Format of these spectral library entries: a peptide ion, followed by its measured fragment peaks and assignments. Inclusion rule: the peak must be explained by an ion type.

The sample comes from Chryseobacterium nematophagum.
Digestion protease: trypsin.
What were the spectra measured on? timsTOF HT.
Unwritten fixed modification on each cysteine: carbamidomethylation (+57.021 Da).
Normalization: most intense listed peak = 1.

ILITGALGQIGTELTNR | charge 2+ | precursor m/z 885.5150
569.368 1.000 [b6]
1770.018 0.778 [p]
790.409 0.769 [y7]
1088.567 0.584 [y10]
1430.760 0.534 [y14]
903.497 0.484 [y8]
682.447 0.433 [b7]
1543.849 0.415 [y15]
1201.655 0.325 [y11]
1329.711 0.307 [y13]
1031.549 0.280 [y9]
772.434 0.277 [y15^2]
1525.823 0.257 [y15-H2O]
867.528 0.243 [b9]
980.622 0.230 [b10]
441.307 0.218 [b4]
503.295 0.211 [y4]
498.334 0.175 [b5]
654.453 0.168 [a7]
551.355 0.143 [b6-H2O]
1272.689 0.138 [y12]
390.206 0.134 [y3]
733.386 0.134 [y6]
849.513 0.131 [b9-H2O]
601.330 0.126 [y11^2]
Certainty: secure, 99%